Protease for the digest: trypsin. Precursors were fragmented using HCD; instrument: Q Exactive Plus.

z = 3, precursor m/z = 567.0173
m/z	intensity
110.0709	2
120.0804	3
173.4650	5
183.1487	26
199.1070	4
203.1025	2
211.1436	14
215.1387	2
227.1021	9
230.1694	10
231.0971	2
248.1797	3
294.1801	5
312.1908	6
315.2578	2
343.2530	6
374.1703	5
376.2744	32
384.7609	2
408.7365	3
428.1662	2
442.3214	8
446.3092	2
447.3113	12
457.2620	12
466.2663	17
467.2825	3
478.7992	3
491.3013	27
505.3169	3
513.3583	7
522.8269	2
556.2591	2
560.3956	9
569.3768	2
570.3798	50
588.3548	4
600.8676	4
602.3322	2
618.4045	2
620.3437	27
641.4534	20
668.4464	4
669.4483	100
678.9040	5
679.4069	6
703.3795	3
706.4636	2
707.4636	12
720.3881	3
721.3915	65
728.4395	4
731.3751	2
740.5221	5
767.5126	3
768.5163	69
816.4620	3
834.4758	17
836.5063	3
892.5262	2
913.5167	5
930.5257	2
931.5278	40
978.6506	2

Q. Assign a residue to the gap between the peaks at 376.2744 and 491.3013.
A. The gap equals 115.0269 and corresponds to aspartate (D), which has a residue mass of 115.0269.

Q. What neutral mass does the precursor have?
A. 1698.030 Da = 3 × (m/z − 1.00728).

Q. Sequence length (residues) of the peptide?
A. The peptide is 12 residues long.

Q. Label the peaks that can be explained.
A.
| m/z | ion |
|---|---|
| 376.2744 | y1+ +K(tmt) |
| 491.3013 | y2+ +D |
| 620.3437 | y3+ +E |
| 721.3915 | y4+ +T |
| 834.4758 | y5+ +L |
| 931.5278 | y6+ +P |
| 466.2663 | y6++ |
| 678.9040 | y11++ |
| 343.2530 | b1+ +(tmt)-L |
| 442.3214 | b2+ +V |
| 513.3583 | b3+ +A |
| 570.3798 | b4+ +G |
| 669.4483 | b5+ +V |
| 768.5163 | b6+ +V |
| 978.6506 | b8+ +PL |
| 602.3322 | y3-H2O+ |
| 703.3795 | y4-H2O+ |
| 816.4620 | y5-H2O+ |
| 408.7365 | y5-H2O++ |
| 913.5167 | y6-H2O+ |
| 457.2620 | y6-H2O++ |
| 315.2578 | a1+ |
| 641.4534 | a5+ |
| 740.5221 | a6+ |
| 183.1487 | int. PL-CO |
| 203.1025 | int. TE-CO |
| 211.1436 | int. PL |
| 215.1387 | int. LT |
| 231.0971 | int. TE |
| 294.1801 | int. PLT-H2O |
| 312.1908 | int. PLT |
| 556.2591 | int. PLTED |
| 230.1694 | intact tag |
| 679.4069 | y11++ 13C |

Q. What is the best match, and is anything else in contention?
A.
1. (tmt)-LVAGVVPLTEDK(tmt), 0.99

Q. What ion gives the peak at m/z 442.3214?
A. The ion observed at m/z 442.3214 is b2+. It represents the first 2 residues (LV), charge 1+.

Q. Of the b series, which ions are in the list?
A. b1, b2, b3, b4, b5, b6 and b8.